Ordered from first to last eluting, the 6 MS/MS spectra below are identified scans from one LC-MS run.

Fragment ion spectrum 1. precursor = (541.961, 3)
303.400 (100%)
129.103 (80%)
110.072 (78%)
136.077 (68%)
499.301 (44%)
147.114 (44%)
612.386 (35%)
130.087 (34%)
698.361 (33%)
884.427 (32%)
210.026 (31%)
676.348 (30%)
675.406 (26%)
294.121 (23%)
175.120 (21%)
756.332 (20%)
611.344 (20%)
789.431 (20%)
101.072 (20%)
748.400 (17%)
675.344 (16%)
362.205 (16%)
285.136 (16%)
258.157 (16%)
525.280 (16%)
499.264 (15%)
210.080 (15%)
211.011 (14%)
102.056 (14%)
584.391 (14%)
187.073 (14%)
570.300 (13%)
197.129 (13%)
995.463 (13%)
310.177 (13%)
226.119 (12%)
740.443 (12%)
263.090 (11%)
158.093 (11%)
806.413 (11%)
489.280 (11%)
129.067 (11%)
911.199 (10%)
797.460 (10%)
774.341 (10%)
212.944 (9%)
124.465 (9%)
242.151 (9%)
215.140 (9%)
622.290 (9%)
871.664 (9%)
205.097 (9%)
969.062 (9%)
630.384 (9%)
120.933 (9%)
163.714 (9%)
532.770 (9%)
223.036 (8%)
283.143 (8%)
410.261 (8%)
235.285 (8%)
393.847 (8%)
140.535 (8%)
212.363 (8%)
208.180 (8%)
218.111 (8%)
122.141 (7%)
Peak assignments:
y1 +K: 147.114
y4 +SAG: 362.205
y5 +H: 499.264
y6 +A: 570.300
y8 +GA: 698.361
y10 +GE: 884.427
b2 +TR: 258.157
b4 +LQ: 499.301
b5 +I: 612.386
b6 +Q: 740.443
b7 +G: 797.460
y1-H2O: 129.103
y1-NH3: 130.087
y11-NH3: 995.463
a5: 584.391
imm. Q: 101.072
imm. E: 102.056
imm. H: 110.072
Peptide call: TRLQIQGEGAAHSAGK
Est. probability: 0.99
Close rivals: none close
Elemental formula: C67H114N24O23; Calculated monoisotopic mass: 1622.8489 Da; Share of listed intensity explained: 40%

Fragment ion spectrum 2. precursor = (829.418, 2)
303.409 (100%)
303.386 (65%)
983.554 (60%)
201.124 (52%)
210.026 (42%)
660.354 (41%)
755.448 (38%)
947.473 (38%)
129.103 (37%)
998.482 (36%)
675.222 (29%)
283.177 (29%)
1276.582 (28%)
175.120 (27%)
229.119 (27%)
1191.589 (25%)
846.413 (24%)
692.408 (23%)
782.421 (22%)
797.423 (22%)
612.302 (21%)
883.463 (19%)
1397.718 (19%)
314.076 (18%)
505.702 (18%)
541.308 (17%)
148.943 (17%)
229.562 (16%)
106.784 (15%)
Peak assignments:
y1 +R: 175.120
y5: 660.354
y7 +GE: 846.413
y8 +T: 947.473
y11 +DDV: 1276.582
b6: 612.302
b10: 998.482
y7-CH4SO: 782.421
y8-CH4SO: 883.463
y13-CH4SO: 1397.718
b12-NH3: 1191.589
precursor-CH4SO^2+: 797.423
internal-PGK: 283.177
Peptide call: VPGKDDVTGEPLM[Oxidation]QR
Est. probability: 0.90
Close rivals: none close
Elemental formula: C69H116N20O25S; Calculated monoisotopic mass: 1656.8141 Da; Share of listed intensity explained: 38%

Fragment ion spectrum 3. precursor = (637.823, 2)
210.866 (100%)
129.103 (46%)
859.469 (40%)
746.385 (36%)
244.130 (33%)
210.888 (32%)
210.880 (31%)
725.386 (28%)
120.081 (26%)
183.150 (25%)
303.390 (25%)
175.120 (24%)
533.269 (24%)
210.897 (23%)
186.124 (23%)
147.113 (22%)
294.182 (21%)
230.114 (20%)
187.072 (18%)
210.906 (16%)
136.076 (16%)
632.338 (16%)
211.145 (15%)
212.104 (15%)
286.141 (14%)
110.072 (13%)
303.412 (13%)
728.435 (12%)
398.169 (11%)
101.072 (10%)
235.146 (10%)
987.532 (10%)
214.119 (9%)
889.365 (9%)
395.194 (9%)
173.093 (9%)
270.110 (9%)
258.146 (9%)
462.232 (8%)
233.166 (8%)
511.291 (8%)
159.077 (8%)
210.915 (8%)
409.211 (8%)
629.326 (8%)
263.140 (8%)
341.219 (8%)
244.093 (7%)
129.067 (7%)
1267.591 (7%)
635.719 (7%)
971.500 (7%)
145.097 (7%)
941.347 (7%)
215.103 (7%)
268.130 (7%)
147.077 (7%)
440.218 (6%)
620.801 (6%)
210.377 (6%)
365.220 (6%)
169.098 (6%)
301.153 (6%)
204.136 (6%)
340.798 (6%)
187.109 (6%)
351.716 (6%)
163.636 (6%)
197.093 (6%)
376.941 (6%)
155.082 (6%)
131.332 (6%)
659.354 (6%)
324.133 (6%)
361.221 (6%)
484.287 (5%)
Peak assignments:
y1 +R: 175.120
y4 +TAD: 462.232
y5 +A: 533.269
y6 +V: 632.338
y7 +N: 746.385
y8 +L: 859.469
y9 +Q: 987.532
b2 +DA: 187.072
b3-H2O: 270.110
b4-H2O: 398.169
a2: 159.077
imm. Q: 101.072
Peptide call: DATQLNVATADR
Est. probability: 0.99
Close rivals: none close
Elemental formula: C51H87N17O21; Calculated monoisotopic mass: 1273.6262 Da; Share of listed intensity explained: 20%

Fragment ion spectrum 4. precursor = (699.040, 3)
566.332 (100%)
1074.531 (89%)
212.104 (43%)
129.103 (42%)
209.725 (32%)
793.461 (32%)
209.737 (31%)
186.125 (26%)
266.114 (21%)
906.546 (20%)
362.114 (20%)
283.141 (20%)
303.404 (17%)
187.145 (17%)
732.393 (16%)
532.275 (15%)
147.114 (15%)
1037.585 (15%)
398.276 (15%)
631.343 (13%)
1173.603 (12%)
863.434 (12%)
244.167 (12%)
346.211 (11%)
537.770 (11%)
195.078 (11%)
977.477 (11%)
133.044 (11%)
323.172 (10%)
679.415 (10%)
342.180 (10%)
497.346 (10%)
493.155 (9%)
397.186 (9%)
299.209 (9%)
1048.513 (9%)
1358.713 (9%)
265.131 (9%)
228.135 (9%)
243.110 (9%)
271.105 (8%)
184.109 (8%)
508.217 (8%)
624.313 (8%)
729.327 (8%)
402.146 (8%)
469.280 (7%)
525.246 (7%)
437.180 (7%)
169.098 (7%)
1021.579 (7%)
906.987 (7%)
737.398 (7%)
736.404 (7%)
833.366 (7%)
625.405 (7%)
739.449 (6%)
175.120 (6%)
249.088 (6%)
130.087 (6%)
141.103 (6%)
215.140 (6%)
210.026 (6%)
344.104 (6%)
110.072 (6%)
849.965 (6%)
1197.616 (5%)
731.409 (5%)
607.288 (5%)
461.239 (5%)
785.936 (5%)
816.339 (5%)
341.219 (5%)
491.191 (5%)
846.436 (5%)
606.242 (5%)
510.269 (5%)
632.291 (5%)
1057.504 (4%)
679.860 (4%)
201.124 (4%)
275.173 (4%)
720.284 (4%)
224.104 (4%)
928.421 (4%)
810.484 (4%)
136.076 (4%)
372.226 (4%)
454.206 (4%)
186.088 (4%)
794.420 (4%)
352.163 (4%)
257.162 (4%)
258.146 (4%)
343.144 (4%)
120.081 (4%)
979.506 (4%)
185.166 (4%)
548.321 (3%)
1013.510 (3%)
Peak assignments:
y1 +K: 147.114
y2 +Q: 275.173
y3 +A: 346.211
y4 +D: 461.239
y5 +A: 532.275
y6 +V: 631.343
y7 +T: 732.393
y8 +M: 863.434
y9 +N: 977.477
y10 +P: 1074.531
y10^2+: 537.770
y11 +V: 1173.603
y13 +GK: 1358.713
y13^2+: 679.860
y14^2+ +I: 736.404
y15^2+ +V: 785.936
y17^2+ +GA: 849.965
y18^2+ +N: 906.987
b2 +NP: 212.104
b3 +A: 283.141
b4 +N: 397.186
b5 +G: 454.206
b6 +A: 525.246
b7 +V: 624.313
b8 +I: 737.398
b9 +G: 794.420
b11 +KV: 1021.579
y1-H2O: 129.103
y1-NH3: 130.087
y2-H2O: 257.162
y2-NH3: 258.146
y10-NH3: 1057.504
b2-NH3: 195.078
b3-H2O: 265.131
b3-NH3: 266.114
b5-NH3: 437.180
b6-NH3: 508.217
b7-NH3: 607.288
a2: 184.109
internal-GAV: 228.135
internal-ANG: 243.110
internal-IGK: 299.209
internal-GAVI: 341.219
internal-NGAV: 342.180
internal-PNM: 343.144
internal-VIGK: 398.276
internal-PANGAV: 510.269
Peptide call: NPANGAVIGKVPNMTVADAQK
Est. probability: 0.99
Close rivals: none close
Elemental formula: C89H151N27O29S; Calculated monoisotopic mass: 2094.0892 Da; Share of listed intensity explained: 49%
Looks chimeric with: NSC[Carbamidomethyl]MINIPPGAPK [z=2] - y2 244.167, b3 362.114, y4 372.226, y5 469.280, b4 493.155, y6 566.332, b5 606.242, y7 679.415, b6 720.284, y8 793.461, b7 833.366, y9 906.546, y10 1037.585, y11 1197.616

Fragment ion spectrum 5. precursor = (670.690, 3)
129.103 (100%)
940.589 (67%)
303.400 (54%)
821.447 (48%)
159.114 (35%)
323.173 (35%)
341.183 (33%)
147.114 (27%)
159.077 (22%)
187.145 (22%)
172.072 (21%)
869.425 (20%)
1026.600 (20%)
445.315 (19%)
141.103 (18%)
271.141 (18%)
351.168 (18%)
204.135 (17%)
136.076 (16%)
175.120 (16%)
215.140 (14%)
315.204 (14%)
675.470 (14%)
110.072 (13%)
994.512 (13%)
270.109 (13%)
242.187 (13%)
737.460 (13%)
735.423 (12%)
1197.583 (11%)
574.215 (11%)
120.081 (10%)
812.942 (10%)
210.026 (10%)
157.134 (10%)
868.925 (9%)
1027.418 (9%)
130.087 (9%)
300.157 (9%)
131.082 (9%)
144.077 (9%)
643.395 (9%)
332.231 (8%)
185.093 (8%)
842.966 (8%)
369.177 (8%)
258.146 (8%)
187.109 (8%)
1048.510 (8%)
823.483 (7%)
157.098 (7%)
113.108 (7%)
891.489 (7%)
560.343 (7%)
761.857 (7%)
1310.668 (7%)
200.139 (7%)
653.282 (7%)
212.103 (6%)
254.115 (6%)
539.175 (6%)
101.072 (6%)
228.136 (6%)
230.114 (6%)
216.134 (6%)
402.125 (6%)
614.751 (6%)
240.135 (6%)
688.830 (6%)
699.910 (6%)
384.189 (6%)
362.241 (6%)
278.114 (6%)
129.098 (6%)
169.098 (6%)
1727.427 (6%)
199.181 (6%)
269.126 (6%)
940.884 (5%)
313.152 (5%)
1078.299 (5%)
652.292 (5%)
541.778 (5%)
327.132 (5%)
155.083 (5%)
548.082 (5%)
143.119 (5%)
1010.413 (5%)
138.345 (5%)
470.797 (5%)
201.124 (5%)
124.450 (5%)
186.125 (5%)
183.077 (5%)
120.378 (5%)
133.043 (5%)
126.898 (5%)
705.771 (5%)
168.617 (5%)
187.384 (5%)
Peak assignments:
y1 +K: 147.114
y2 +G: 204.135
y3 +K: 332.231
y4 +L: 445.315
y5 +D: 560.343
y9: 940.589
y9^2+: 470.797
y14^2+: 735.423
y16^2+ +GD: 821.447
b2 +[Gln->pyro-Glu]-QA: 183.077
b3 +S: 270.109
b4 +V: 369.177
y1-H2O: 129.103
y1-NH3: 130.087
y2-H2O: 186.125
y2-NH3: 187.109
y3-NH3: 315.204
y16-NH3^2+: 812.942
b4-H2O: 351.168
a2: 155.083
a4: 341.183
internal-ASV-H2O: 240.135
internal-ASV: 258.146
internal-GDND: 402.125
imm. Q: 101.072
Peptide call: [Gln->pyro-Glu]-QASVGDNDTAKPGLLDLKGK
Est. probability: 0.99
Close rivals: none close
Elemental formula: C86H144N24O31; Calculated monoisotopic mass: 2009.0429 Da; Share of listed intensity explained: 38%

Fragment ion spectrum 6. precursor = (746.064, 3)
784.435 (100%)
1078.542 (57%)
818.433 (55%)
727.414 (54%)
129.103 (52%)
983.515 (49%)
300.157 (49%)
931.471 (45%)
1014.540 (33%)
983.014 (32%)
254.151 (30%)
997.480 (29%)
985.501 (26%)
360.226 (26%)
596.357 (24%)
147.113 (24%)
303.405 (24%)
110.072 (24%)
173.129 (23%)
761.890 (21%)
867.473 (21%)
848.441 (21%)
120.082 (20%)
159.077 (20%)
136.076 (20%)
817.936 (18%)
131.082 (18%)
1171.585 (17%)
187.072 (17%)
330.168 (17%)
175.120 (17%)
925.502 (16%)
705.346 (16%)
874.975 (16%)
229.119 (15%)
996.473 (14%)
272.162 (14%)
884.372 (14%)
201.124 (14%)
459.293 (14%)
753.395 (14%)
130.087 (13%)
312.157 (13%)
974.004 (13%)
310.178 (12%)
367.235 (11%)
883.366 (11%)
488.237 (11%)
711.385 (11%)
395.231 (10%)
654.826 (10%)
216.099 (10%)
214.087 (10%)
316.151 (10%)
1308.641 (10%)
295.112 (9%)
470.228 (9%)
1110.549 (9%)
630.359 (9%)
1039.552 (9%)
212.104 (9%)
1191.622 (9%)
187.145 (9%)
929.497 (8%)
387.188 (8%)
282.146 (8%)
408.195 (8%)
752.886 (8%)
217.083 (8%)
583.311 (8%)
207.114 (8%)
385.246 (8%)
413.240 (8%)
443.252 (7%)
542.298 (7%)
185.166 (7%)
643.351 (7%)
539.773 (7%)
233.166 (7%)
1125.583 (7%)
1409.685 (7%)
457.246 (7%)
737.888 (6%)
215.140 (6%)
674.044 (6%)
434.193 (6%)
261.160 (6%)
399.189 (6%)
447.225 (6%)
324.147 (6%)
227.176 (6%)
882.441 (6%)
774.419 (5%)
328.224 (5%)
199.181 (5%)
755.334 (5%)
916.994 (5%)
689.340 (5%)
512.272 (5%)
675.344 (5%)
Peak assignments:
y1 +K: 147.113
y4 +GGV: 360.226
y5 +V: 459.293
y6 +H: 596.357
y7 +D: 711.385
y8 +H: 848.441
y9 +H: 985.501
y10 +W: 1171.585
y11 +H: 1308.641
y11^2+: 654.826
y12 +T: 1409.685
y12^2+: 705.346
y13^2+ +L: 761.890
y14^2+ +L: 818.433
y15^2+ +I: 874.975
y16^2+ +T: 925.502
y17^2+ +D: 983.014
y18^2+ +I: 1039.552
b2 +AS: 159.077
b3 +I: 272.162
b4 +D: 387.188
b5 +T: 488.237
y1-H2O: 129.103
y1-NH3: 130.087
y13-H2O^2+: 752.886
y16-NH3^2+: 916.994
y17-H2O^2+: 974.004
b3-H2O: 254.151
b5-H2O: 470.228
b6-H2O: 583.311
a2: 131.082
internal-IDT-H2O: 312.157
internal-SID: 316.151
internal-TIL: 328.224
internal-IDT: 330.168
internal-IDTI: 443.252
imm. H: 110.072
y17^2+ M+1: 983.515
Peptide call: ASIDTILLTHWHHDHVGGVK
Est. probability: 0.99
Close rivals: none close
Elemental formula: C101H154N30O28; Calculated monoisotopic mass: 2235.1549 Da; Share of listed intensity explained: 43%

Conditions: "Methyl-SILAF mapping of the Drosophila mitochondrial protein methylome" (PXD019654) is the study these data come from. The sample is from Drosophila melanogaster. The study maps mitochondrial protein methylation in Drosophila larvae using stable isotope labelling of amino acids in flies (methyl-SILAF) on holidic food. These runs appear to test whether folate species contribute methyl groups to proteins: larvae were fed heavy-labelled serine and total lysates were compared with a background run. Proteins were subjected to digestion with trypsin. Dissociation method: HCD.